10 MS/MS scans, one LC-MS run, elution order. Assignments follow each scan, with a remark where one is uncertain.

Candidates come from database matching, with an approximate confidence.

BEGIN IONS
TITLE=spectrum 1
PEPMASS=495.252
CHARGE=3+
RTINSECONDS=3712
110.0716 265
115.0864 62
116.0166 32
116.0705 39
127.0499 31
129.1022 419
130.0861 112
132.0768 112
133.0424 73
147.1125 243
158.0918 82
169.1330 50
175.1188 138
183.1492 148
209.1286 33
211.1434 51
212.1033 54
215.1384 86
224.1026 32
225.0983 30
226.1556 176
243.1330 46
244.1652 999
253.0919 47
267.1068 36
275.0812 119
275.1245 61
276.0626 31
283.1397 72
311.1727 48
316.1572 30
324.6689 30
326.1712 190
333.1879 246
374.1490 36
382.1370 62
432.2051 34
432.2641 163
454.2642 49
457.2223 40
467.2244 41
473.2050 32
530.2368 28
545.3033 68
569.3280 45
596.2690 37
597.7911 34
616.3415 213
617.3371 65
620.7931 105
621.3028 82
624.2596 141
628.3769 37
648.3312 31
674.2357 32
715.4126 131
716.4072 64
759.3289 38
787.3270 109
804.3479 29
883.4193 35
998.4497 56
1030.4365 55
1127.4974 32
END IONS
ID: LEDHEYKPLDPK - 0.90
Formula: C67H102N16O22
Species: Homo sapiens
Measured neutral mass: 1482.734 Da
Peak identities: 110.0716 (imm. H), 129.1022 (y1-H2O), 130.0861 (y1-NH3), 147.1125 (y1), 215.1384 (a2), 226.1556 (y2-H2O), 243.1330 (b2), 244.1652 (y2), 326.1712 (int PLD), 382.1370 (int EDH), 454.2642 (y4-H2O), 569.3280 (y5), 596.2690 (a5), 620.7931 (b10^2), 624.2596 (b5), 759.3289 (a6), 787.3270 (b6)

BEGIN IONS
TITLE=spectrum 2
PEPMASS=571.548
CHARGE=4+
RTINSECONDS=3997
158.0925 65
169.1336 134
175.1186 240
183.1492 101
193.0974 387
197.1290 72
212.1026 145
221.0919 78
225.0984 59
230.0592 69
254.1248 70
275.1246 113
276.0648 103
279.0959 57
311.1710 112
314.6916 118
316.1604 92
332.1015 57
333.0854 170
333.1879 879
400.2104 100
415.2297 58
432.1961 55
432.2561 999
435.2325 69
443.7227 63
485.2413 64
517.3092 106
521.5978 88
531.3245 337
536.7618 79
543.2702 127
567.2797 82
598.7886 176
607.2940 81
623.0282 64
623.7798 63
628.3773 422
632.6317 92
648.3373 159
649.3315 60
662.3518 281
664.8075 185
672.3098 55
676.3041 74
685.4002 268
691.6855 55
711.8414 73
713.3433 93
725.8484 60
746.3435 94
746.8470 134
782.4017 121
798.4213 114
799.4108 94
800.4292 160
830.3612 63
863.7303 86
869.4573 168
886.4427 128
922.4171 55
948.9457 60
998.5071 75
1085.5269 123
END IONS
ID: unassigned
Measured neutral mass: 2282.163 Da

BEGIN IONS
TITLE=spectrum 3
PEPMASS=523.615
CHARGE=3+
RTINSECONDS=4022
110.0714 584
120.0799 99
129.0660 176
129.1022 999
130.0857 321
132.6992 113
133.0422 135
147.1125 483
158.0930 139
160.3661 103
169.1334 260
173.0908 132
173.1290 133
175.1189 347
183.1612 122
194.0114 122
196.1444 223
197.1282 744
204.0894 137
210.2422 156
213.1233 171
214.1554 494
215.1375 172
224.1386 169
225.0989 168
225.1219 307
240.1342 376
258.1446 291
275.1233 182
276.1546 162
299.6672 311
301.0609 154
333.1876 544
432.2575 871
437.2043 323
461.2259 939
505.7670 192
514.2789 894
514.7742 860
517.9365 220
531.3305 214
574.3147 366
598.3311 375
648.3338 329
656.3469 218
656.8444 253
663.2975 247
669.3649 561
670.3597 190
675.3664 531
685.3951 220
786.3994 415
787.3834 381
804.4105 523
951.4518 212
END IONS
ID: KESLEAEIAHSQVK - 0.90
Formula: C67H113N19O24
Species: Homo sapiens
Measured neutral mass: 1567.823 Da
Peak identities: 110.0714 (imm. H), 129.1022 (y1-H2O), 130.0857 (y1-NH3), 147.1125 (y1), 173.0908 (b3^2), 240.1342 (b2-H2O), 258.1446 (b2), 299.6672 (y5^2), 517.9365 (p-NH3^3), 598.3311 (y5), 656.3469 (y12^2), 656.8444 (y12^2+i), 669.3649 (y6), 787.3834 (b7)

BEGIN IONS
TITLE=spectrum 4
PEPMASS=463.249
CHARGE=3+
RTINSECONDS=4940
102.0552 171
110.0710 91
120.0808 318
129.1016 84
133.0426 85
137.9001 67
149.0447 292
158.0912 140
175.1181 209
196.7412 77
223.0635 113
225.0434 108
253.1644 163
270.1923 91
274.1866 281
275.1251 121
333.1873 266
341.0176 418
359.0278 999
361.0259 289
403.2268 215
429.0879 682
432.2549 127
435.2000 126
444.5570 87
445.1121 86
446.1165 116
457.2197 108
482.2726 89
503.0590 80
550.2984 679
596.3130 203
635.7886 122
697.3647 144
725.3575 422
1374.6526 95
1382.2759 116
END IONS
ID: IRPDNELFEVR - 0.99
Formula: C61H98N18O19
Species: Homo sapiens
Measured neutral mass: 1386.725 Da
Peak identities: 102.0552 (imm. E), 120.0808 (imm. F), 158.0912 (y1-NH3), 175.1181 (y1), 253.1644 (b2-NH3), 270.1923 (b2), 274.1866 (y2), 403.2268 (y3), 482.2726 (b4), 550.2984 (y4), 596.3130 (b5), 697.3647 (a6), 725.3575 (b6)

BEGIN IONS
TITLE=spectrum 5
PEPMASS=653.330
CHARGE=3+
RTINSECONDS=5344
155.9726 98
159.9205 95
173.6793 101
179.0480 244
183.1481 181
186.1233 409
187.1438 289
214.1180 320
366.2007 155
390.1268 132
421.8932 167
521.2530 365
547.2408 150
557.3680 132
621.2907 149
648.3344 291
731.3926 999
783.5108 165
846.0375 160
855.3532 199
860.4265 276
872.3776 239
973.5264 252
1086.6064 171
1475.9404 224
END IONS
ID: NVASEGEGQILEPIGTESK - 0.90
Formula: C82H136N22O33
Species: Homo sapiens
Measured neutral mass: 1956.968 Da
Peak identities: 186.1233 (a2), 214.1180 (b2), 366.2007 (y7^2), 521.2530 (y5), 731.3926 (y7), 855.3532 (b9-NH3), 860.4265 (y8), 872.3776 (b9), 973.5264 (y9), 1086.6064 (y10)

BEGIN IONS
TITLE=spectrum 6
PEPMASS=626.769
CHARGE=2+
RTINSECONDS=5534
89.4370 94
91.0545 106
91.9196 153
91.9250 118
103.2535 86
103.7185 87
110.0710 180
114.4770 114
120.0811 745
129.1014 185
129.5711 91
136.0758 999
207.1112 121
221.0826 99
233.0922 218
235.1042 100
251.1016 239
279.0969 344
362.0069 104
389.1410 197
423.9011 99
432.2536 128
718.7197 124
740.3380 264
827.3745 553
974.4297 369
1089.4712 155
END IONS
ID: YDFSC(+57.02)ELYR - 0.99
Formula: C56H77N13O18S
Species: Homo sapiens
Measured neutral mass: 1251.523 Da
Peak identities: 120.0811 (imm. F), 136.0758 (imm. Y), 251.1016 (a2), 279.0969 (b2), 740.3380 (y5), 827.3745 (y6), 974.4297 (y7), 1089.4712 (y8)

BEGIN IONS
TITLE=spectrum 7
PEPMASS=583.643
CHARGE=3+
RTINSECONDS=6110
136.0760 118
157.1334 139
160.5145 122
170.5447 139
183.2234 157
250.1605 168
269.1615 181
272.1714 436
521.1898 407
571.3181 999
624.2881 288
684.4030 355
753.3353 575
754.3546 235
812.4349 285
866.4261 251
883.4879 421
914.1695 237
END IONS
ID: HC(+57.02)VLNELAQLGLEPR - 0.90
Formula: C75H125N23O23S
Species: Homo sapiens
Measured neutral mass: 1747.907 Da
Peak identities: 272.1714 (y2), 571.3181 (y5), 624.2881 (b5), 684.4030 (y6), 753.3353 (b6), 866.4261 (b7), 883.4879 (y8)

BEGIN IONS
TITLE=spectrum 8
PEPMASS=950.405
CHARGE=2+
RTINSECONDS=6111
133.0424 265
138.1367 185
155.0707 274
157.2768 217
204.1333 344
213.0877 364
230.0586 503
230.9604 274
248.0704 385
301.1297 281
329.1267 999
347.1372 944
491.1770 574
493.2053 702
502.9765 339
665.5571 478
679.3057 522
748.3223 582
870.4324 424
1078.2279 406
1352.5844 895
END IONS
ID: none found
Measured neutral mass: 1898.795 Da

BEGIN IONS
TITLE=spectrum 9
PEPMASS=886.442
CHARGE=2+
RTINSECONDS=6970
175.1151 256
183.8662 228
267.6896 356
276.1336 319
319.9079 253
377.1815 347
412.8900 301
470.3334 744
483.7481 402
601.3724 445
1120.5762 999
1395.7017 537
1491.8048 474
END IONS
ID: GAFTFQGSM(+15.99)IDMPLLK - 0.85
Formula: C80H126N18O23S2
Species: Homo sapiens
Measured neutral mass: 1770.869 Da
Peak identities: 276.1336 (b3), 377.1815 (b4), 470.3334 (y4), 601.3724 (y5), 1120.5762 (y10), 1395.7017 (y12)

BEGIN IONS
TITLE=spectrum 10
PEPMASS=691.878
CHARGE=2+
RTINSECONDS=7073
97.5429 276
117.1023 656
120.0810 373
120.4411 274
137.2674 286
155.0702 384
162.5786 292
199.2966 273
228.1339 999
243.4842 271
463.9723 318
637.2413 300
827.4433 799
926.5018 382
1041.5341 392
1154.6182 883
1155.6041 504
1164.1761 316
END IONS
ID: no peptide assigned
Measured neutral mass: 1381.741 Da

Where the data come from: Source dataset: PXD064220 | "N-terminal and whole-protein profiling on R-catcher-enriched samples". The biological material was derived from Homo sapiens. Recorded for this sample: material: cell line lysate, R-catcher-enriched proteins; treatment: R-catcher pull-down (N-terminal arginylation binder); extract: whole-protein tryptic digest, high-pH RPLC fractionated; fraction: high-pH fraction 12. The proteins had been digested by trypsin. Instrument and fragmentation method: Q Exactive, HCD.